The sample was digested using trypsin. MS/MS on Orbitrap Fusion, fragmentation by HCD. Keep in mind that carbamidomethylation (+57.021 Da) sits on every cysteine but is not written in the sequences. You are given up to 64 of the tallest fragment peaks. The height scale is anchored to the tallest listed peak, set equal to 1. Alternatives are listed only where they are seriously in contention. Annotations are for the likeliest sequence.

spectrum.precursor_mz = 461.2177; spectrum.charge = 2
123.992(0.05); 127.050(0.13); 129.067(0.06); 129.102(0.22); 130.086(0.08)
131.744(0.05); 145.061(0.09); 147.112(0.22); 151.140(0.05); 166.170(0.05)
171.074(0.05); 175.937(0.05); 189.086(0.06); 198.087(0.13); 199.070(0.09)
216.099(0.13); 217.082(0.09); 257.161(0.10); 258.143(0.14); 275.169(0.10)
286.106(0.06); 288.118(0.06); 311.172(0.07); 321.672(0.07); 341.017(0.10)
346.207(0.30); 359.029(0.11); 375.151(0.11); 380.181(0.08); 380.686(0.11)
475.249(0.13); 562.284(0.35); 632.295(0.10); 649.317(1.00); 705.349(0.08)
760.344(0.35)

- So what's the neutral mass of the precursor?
  The neutral mass is 920.421 Da, from (m/z − 1.00728) × 2.

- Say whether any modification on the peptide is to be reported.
  The answer is no.

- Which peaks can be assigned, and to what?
  147.11	y1
275.17	y2
346.21	y3
475.25	y4
562.28	y5
649.32	y6
145.06	b2
129.10	y1-H2O
130.09	y1-NH3
257.16	y2-H2O
258.14	y2-NH3
632.30	y6-NH3
760.34	y7-NH3
380.18	y7-H2O^2
127.05	b2-H2O
189.09	int. SE-CO
198.09	int. SQ-H2O
199.07	int. SE-H2O
216.10	int. SQ
217.08	int. SE
288.12	int. SEA
375.15	int. SSEA

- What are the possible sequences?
  GSQSSEAQK - 99%

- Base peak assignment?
  That's y6 at m/z 649.317, in other words the last 6 residues (SSEAQK), charge 1+.

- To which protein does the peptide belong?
  Nucleolar protein 9 (NOP9, Q86U38), residues 228 to 236.

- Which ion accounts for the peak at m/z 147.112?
  m/z 147.112 is identified as y1, representing the last residue (K), charge 1+.

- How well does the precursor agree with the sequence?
  Calculated m/z 461.2172 implies an error of +1.0 ppm.